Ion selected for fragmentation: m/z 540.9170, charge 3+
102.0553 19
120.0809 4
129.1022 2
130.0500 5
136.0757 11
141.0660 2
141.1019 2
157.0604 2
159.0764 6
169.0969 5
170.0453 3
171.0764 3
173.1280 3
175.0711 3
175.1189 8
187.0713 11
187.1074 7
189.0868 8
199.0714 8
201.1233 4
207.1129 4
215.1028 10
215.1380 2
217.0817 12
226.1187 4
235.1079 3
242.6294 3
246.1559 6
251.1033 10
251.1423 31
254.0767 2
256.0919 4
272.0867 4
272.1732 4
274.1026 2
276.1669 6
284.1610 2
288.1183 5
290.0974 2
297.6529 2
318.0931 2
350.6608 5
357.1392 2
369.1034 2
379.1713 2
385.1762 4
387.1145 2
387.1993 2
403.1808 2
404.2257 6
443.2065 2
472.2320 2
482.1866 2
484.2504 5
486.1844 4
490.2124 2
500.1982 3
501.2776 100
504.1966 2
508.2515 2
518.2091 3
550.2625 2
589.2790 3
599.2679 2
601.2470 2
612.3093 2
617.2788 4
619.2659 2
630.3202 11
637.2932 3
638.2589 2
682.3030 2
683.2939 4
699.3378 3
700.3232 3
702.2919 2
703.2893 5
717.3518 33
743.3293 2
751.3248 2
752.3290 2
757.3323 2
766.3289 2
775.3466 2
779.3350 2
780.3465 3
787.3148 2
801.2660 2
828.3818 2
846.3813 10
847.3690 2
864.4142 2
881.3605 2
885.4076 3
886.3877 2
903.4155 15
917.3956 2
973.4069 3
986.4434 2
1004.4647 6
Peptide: VDN[+0.9840]SSLTGESEPQTR
Match confidence: 0.99
Also possible: nothing close
Modifications: deamidation on N3; Calculated mass: 1619.7275 Da; Intensity explained: 71%; Observed mass: 1619.729 Da; Residues the ladder does not order: V1-D2, N3-S5
Labelled peaks: 501.2776: y4; 717.3518: y6; 251.1423: y4(2+); 102.0553: immonium E; 903.4155: y8; 217.0817: internal-ES; 630.3202: y5; 187.0713: internal-GE; 215.1028: b2; 199.0714: internal-ES-H2O; 175.1189: y1; 189.0868: internal-ES-CO; 187.1074: a2; 1004.4647: y9; 276.1669: y2; 159.0764: internal-TG; 404.2257: y3; 484.2504: y4-NH3; 288.1183: internal-TGE; 226.1187: internal-PQ; 201.1233: internal-SL; 486.1844: b5-H2O; 617.2788: b6; 272.0867: internal-N[+0.9840]SS-H2O; 256.0919: internal-GES-H2O; 885.4076: y8-H2O; 699.3378: y6-H2O; 242.6294: y4-NH3(2+); 973.4069: b10-H2O; 173.1280: internal-SL-CO; 175.0711: internal-SS; 589.2790: a6; 141.0660: internal-TG-H2O; 157.0604: internal-SS-H2O; 775.3466: b8; 318.0931: internal-DN[+0.9840]S; 504.1966: b5; 599.2679: b6-H2O; 757.3323: b8-H2O; 612.3093: y5-H2O; 290.0974: internal-N[+0.9840]SS; 215.1380: internal-LT; 387.1993: y3-NH3; 403.1808: internal-N[+0.9840]SSL; 752.3290: y14-H2O(2+); 443.2065: y8-H2O(2+); 828.3818: y7-H2O; 274.1026: internal-GES

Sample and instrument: Sample: Homo sapiens. Sample details: material: colorectal tissue, microdissected cells (FFPE); clinical group: adenoma. The peptides come from proteins digested with trypsin. Peptides were fragmented with HCD.